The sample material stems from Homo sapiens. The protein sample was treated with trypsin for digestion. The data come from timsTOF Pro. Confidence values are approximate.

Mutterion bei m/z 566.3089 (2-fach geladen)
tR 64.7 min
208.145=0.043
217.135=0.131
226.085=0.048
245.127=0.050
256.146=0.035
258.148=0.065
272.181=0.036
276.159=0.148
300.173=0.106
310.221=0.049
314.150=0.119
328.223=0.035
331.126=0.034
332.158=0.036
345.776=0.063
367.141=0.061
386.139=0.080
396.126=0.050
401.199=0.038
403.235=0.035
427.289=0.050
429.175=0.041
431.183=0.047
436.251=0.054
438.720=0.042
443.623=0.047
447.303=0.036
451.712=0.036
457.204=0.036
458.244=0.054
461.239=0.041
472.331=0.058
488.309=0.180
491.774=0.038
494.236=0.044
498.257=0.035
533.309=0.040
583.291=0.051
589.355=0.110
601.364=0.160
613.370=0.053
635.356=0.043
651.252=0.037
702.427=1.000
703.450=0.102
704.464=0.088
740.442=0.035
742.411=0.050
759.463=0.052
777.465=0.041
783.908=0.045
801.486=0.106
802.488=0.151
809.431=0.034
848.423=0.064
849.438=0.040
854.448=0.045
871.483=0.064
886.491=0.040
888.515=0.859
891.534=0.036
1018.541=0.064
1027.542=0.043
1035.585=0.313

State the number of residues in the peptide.
Number of residues: 9.

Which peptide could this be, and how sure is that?
NEWLTLVEK 99%

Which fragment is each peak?
226.085 [b2-H2O], 258.148 [y2-H2O], 276.159 [y2], 328.223 [internal-LTL], 427.289 [internal-LTLV], 436.251 [y7-NH3++], 488.309 [y4], 589.355 [y5], 702.427 [y6], 871.483 [y7-NH3], 888.515 [y7]

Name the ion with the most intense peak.
What appears at m/z 702.427 is y6, namely the last 6 residues (LTLVEK), charge 1+.

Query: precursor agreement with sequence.
Referenced to the computed m/z of 566.3059, the error is +5.4 ppm.

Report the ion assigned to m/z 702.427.
Ion y6 is the peak at m/z 702.427: the last 6 residues (LTLVEK), charge 1+.

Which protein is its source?
Cytoplasmic dynein 1 heavy chain 1 (DYNC1H1, Q14204), residues 1699 to 1707.